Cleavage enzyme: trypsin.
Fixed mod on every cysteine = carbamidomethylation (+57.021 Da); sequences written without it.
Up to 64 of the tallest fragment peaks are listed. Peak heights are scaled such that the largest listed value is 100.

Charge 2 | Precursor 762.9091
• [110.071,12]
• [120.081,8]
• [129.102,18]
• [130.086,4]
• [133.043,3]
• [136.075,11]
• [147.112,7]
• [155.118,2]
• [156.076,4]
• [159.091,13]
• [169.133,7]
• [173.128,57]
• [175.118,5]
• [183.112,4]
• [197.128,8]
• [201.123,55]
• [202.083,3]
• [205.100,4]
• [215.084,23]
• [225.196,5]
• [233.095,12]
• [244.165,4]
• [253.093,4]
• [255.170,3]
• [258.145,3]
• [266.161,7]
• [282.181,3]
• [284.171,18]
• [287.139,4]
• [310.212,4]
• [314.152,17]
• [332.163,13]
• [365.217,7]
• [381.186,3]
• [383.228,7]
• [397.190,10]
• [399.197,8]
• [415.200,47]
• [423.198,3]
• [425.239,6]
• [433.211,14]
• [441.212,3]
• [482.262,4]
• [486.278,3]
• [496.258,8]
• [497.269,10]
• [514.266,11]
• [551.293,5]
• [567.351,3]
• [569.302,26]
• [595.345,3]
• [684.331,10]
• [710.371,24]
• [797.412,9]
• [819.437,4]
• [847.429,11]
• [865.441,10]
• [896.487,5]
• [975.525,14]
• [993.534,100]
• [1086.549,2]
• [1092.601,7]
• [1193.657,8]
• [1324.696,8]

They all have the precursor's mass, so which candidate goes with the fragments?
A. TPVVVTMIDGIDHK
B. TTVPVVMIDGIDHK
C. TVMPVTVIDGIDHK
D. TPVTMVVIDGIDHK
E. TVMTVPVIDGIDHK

E, TVMTVPVIDGIDHK. How many b and y ions does each candidate match? 6 for A, 7 for B, 11 for C, 7 for D and 15 for E.

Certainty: almost certain
Assigned peaks: 147.112: y1+, 284.171: y2+, 399.197: y3+, 569.302: y5+, 684.331: y6+, 797.412: y7+, 896.487: y8+, 993.534: y9+, 497.269: y9++, 1092.601: y10+, 1193.657: y11+, 1324.696: y12+, 201.123: b2+, 332.163: b3+, 433.211: b4+, 129.102: y1-H2O+, 130.086: y1-NH3+, 266.161: y2-H2O+, 381.186: y3-H2O+, 551.293: y5-H2O+, 975.525: y9-H2O+, 183.112: b2-H2O+, 314.152: b3-H2O+, 415.200: b4-H2O+, 514.266: b5-H2O+, 173.128: a2+, 169.133: internal VP-CO, 197.128: internal VP, 205.100: internal MT-CO, 215.084: internal MT-H2O, 233.095: internal MT, 253.093: internal DH, 310.212: internal PVI, 423.198: internal GIDH, 425.239: internal PVID, 482.262: internal PVIDG, 595.345: internal PVIDGI, 110.071: immonium H